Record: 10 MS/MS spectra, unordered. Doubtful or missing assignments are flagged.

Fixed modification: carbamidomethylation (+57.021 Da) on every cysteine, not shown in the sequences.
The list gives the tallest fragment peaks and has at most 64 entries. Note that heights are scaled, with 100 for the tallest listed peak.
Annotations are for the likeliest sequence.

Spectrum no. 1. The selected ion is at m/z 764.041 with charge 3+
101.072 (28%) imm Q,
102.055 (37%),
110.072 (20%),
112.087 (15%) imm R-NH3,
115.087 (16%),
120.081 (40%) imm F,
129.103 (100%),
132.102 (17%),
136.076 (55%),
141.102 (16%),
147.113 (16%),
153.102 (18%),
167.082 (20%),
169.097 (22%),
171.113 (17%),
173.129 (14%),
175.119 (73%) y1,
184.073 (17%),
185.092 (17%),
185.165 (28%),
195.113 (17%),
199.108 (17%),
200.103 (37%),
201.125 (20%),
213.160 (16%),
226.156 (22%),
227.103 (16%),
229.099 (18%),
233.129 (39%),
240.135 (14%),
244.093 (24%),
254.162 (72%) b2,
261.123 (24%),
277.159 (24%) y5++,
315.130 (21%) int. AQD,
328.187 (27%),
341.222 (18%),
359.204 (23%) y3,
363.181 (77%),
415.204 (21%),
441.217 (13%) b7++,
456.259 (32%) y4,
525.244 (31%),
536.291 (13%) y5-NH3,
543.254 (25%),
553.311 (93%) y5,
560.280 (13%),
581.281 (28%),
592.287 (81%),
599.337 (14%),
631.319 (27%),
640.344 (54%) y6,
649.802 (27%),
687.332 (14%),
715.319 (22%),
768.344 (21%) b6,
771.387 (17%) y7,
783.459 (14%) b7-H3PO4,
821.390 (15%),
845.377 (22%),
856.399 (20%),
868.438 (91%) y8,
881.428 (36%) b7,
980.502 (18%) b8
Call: RPSS(ph)FILVAQDQPMSPPPSR - 55%; alternatively RPS(ph)SFILVAQDQPMSPPPSR - 40%
The site of the modification is ambiguous.
Source protein: Beige protein homolog 1 (NCU00671, Q7SHY2)

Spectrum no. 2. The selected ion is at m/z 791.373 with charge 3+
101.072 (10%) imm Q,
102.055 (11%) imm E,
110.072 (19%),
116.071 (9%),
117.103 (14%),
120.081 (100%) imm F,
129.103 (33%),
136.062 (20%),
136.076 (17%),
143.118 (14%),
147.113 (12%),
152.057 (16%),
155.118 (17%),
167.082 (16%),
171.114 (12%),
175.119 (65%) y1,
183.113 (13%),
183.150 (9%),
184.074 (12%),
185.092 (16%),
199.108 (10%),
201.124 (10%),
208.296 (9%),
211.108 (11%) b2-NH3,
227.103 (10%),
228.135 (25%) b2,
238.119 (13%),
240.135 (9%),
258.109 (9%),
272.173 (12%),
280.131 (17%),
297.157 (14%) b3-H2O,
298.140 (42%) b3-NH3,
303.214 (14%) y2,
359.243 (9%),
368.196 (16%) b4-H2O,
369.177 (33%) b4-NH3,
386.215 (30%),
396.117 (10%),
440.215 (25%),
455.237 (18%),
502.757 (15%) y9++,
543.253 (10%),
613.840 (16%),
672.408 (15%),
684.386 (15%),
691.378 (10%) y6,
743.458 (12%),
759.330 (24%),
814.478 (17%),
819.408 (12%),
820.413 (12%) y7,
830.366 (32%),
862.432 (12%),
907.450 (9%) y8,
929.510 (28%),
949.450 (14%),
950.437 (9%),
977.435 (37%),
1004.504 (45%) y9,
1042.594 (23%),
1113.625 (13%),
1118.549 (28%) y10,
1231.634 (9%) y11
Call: VQSAVDFS(ph)NLLNPSESTAEKR - 50%; alternatively VQS(ph)AVDFSNLLNPSESTAEKR - 40%
The site of the modification is ambiguous.
Source protein: DNA-binding protein cre-1 (cre-1, O59958)

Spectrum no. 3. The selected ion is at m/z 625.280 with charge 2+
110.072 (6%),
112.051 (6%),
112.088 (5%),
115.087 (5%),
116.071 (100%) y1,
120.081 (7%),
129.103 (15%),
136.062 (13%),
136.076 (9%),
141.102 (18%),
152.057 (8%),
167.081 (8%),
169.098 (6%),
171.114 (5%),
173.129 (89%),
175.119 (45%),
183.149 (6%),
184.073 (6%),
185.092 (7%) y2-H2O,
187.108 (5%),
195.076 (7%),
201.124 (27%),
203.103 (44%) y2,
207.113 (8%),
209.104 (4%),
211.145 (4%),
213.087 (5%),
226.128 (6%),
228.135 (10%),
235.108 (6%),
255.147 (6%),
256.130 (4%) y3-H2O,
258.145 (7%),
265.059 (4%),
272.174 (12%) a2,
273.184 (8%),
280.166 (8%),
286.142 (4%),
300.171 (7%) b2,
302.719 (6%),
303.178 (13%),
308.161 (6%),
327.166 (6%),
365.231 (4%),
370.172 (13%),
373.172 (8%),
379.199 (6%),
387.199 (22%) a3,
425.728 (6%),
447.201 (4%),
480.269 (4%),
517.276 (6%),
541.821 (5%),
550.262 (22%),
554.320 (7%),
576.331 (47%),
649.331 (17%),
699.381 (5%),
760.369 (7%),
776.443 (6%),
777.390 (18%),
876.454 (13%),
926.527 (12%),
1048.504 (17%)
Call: LWDSPS(ph)PLASP - 50%; alternatively LWDS(ph)PSPLASP - 30%; alternatively LWDSPSPLAS(ph)P - 5%
The site of the modification is ambiguous.
Source protein: Fungal specific transcription factor (col-20, Q7SGH7)

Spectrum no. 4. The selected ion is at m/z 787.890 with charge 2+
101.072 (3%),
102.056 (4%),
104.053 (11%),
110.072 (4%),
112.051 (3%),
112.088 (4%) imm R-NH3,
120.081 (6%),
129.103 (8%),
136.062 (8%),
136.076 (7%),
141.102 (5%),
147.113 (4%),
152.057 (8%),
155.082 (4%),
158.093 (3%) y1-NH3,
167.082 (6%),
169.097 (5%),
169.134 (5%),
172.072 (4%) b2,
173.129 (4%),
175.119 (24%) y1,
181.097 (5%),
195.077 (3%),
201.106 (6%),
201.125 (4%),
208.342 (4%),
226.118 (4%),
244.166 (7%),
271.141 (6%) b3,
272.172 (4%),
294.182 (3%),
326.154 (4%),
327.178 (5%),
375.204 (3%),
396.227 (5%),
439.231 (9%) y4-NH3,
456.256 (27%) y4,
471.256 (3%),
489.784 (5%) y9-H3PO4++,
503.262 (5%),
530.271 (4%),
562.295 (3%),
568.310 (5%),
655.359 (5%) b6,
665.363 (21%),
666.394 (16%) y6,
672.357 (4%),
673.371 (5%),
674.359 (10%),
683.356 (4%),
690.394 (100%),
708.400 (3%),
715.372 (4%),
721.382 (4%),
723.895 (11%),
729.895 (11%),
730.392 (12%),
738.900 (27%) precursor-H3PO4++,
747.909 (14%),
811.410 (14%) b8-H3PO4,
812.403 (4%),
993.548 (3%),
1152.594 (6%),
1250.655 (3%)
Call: NGVIDRSS(ph)PLPPSR - 90%; alternatively NGVIDRS(ph)SPLPPSR - 10%
The site of the modification is ambiguous.
Formula: C63H108N21O24P
Backbone bonds with an ion: 6 of 13
Source protein: Zinc finger PHD-type domain-containing protein (NCU09388, Q7SCV6)

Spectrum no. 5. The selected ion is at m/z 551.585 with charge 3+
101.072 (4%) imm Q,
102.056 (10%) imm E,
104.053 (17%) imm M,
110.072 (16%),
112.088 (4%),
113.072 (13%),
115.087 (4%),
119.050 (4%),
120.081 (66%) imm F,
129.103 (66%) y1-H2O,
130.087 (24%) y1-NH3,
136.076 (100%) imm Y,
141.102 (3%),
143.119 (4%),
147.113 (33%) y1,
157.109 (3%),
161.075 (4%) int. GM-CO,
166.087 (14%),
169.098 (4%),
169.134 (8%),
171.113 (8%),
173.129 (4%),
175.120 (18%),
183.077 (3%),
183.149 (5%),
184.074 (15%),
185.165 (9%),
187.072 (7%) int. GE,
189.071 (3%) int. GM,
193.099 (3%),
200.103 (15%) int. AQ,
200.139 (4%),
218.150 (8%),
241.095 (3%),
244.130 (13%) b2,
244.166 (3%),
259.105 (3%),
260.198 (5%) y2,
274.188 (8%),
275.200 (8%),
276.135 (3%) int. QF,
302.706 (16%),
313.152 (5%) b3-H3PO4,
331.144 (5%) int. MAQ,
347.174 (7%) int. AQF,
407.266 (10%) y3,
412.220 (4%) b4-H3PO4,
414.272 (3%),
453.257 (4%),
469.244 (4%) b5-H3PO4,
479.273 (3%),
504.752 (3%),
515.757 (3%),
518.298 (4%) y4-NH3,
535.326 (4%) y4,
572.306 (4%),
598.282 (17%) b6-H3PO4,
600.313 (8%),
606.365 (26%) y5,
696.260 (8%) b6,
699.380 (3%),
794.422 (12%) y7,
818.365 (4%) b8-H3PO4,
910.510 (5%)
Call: KDS(ph)VGEYGMAQFLK - 99%
Formula: C70H110N17O25PS
Backbone bonds with an ion: 8 of 13
Source protein: TMEM1 family protein (NCU02225, Q7S4G8)

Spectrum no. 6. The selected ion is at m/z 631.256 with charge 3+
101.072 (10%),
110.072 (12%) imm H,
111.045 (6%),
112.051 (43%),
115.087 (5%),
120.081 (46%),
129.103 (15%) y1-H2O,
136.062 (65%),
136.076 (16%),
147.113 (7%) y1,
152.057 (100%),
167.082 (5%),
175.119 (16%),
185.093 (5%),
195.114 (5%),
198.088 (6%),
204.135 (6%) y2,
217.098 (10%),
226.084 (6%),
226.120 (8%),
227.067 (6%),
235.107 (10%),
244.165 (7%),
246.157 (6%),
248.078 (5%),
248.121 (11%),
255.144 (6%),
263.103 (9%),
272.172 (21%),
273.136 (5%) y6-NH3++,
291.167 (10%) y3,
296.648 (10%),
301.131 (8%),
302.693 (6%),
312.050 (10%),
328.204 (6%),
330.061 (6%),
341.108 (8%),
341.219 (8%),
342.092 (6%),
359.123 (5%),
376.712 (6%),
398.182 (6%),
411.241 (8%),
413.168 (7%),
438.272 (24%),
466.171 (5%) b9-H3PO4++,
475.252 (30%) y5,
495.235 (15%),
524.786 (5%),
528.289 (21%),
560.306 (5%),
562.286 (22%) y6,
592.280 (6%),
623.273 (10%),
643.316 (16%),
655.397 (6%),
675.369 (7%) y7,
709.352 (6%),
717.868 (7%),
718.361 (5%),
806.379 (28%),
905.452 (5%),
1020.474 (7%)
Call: LGS(ph)SHS(ph)NADSTLSPSSGK - 20%; alternatively LGS(ph)S(ph)HSNADSTLSPSSGK - 20%; alternatively LGSS(ph)HS(ph)NADSTLSPSSGK - 15%; alternatively LGS(ph)SHSNADS(ph)TLSPSSGK - 5%; alternatively another sequence or form - 40%
The site of the modification is ambiguous.

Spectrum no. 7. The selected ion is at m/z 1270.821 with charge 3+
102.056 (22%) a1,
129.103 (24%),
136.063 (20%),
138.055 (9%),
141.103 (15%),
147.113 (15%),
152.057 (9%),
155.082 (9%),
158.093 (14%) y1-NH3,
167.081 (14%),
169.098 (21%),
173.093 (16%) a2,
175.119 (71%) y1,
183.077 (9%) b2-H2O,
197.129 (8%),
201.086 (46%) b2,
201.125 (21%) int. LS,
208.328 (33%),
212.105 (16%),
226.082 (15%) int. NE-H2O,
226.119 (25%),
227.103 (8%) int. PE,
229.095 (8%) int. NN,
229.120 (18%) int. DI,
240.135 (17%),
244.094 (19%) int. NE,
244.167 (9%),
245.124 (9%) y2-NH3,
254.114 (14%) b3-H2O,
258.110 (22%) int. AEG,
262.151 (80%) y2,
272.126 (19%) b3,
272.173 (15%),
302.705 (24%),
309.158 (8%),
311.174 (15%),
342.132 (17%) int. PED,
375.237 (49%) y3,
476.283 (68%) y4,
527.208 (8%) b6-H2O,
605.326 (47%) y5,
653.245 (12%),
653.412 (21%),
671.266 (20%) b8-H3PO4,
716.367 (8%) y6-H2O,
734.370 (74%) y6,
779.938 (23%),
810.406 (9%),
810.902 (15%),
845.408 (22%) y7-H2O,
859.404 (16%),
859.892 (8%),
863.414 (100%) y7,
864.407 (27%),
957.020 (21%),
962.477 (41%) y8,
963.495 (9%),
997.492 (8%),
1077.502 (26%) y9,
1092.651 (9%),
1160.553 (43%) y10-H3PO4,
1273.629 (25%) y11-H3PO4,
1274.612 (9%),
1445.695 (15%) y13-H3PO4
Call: EAAEGSGS(ph)PEDVDNDNENENNGDIT(ph)DVEEETLSR - 70%; alternatively EAAEGS(ph)GSPEDVDNDNENENNGDIT(ph)DVEEETLSR - 20%
The site of the modification is ambiguous.
Source protein: HMG box domain-containing protein (NCU07568, Q7S1Y5)

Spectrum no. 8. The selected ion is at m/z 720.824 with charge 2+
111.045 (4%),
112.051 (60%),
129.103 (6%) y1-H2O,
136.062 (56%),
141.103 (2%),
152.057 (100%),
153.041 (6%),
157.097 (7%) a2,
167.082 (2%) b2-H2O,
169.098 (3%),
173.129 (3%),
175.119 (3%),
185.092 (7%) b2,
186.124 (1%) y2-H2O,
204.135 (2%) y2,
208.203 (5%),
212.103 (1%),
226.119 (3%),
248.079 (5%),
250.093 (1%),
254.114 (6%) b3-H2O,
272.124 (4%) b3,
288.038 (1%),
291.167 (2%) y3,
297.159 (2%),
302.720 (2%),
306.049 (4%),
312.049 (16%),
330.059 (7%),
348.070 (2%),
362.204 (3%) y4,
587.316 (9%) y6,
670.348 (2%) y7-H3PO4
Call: SPSLNSST(ph)PQASGK - 65%; alternatively SPSLNSS(ph)TPQASGK - 15%; alternatively SPSLNS(ph)STPQASGK - 10%
The site of the modification is ambiguous.
Source protein: choline-phosphate cytidylyltransferase (NCU03880, Q7RXH0)

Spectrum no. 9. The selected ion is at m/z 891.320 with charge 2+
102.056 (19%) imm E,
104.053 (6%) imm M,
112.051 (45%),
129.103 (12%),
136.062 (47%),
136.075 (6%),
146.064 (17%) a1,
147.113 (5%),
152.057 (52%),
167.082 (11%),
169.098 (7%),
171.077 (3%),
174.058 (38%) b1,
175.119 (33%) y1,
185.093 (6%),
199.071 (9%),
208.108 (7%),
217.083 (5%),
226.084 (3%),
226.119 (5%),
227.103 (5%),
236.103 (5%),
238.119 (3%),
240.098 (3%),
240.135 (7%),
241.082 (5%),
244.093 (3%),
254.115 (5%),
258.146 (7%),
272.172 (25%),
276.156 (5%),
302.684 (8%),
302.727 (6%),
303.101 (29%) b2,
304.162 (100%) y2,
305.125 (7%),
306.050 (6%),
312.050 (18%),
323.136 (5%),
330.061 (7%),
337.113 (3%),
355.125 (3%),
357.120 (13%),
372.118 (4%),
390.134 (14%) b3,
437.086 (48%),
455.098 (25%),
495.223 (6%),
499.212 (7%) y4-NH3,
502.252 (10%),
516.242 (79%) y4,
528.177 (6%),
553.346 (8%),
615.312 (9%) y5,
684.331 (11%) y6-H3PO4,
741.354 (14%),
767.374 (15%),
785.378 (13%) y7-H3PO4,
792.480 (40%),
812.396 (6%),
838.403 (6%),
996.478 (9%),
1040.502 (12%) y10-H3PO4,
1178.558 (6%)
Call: (ac)-MESSS(ph)PSATS(ph)VPDER - 55%; alternatively (ac)-MESS(ph)SPSATS(ph)VPDER - 30%; alternatively (ac)-MESSS(ph)PSAT(ph)SVPDER - 5%
The site of the modification is ambiguous.
Source protein: MYND domain-containing protein (NCU00089, U9WGN3)

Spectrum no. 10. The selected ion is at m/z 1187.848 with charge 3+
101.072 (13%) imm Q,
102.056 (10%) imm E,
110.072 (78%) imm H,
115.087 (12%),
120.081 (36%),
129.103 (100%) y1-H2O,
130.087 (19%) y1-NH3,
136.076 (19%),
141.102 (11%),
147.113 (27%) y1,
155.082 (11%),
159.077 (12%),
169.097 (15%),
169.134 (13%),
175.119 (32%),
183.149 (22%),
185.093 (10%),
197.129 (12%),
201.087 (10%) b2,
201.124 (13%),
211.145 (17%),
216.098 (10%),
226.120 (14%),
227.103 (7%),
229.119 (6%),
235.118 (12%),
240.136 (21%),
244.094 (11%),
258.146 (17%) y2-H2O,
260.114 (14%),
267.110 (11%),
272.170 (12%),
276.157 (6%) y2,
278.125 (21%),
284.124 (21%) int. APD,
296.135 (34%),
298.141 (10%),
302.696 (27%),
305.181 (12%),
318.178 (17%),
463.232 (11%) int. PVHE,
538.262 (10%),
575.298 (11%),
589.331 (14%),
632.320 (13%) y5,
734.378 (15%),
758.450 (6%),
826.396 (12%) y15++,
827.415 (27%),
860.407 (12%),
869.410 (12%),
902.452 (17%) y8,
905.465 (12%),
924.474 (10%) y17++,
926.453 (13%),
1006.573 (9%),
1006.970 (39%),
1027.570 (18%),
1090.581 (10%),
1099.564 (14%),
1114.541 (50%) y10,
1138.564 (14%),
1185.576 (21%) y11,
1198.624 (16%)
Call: AEKKDDDDS(ph)ESADEVPVHESLAPDAAQNEIEK - 50%; alternatively AEKKDDDDSES(ph)ADEVPVHESLAPDAAQNEIEK - 35%; alternatively another sequence or form - 15%
The site of the modification is ambiguous.
Source protein: Nucleolar protein 12 (nop-12, Q7S2L7)

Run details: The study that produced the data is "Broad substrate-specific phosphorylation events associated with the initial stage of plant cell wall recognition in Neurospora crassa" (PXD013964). The sample analysed here came from Neurospora crassa. The peptides come from proteins digested with trypsin. The instrument in this experiment was Q Exactive.